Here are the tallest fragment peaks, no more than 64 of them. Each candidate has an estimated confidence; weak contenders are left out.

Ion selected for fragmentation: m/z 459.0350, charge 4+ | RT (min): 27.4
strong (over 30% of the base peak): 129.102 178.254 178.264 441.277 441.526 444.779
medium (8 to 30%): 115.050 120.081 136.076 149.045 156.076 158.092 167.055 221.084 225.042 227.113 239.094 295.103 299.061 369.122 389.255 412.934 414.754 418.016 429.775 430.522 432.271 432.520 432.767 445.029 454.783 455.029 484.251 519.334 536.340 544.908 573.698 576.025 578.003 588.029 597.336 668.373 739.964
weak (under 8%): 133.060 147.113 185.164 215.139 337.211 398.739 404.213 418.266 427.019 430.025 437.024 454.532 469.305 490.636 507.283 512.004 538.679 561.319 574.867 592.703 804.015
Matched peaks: 444.779 -> y16 4+, 445.029 -> y16 4+ 13C, 227.113 -> y2, 389.255 -> b11 3+, 536.340 -> b15 3+, 668.373 -> y6, 573.698 -> y15 3+, 412.934 -> b12 3+, 519.334 -> b10 2+, 597.336 -> y5, 454.783 -> parent-NH3 4+, 430.522 -> y15 4+, 739.964 -> b14 2+, 115.050 -> b2, 484.251 -> y4, 574.867 -> b11-NH3 2+, 592.703 -> y16 3+, 512.004 -> y13 3+, 454.532 -> parent-H2O 4+, 804.015 -> b15 2+, 398.739 -> b8 2+, 469.305 -> y12 3+
Plausible peptides:
1. GGGQKVRLLKKALEKHA (prob. 99%)
Mass error: +0.0 ppm; Share of listed intensity explained: 31%; Backbone bonds with an ion: 11 of 16; Stretches of unproven order: G3-Q4, V6-L8, L9-K10, H16-A17

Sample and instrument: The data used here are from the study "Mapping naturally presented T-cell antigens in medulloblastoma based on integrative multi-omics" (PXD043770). The sample under study is from Homo sapiens. Recorded for this sample: material: brain tumor tissue; clinical group: medulloblastoma; extract: HLA class II immunoprecipitation (Tü39 and L243). A protease was not used on the sample before the peptides were measured. Setup: Orbitrap Fusion Lumos, HCD.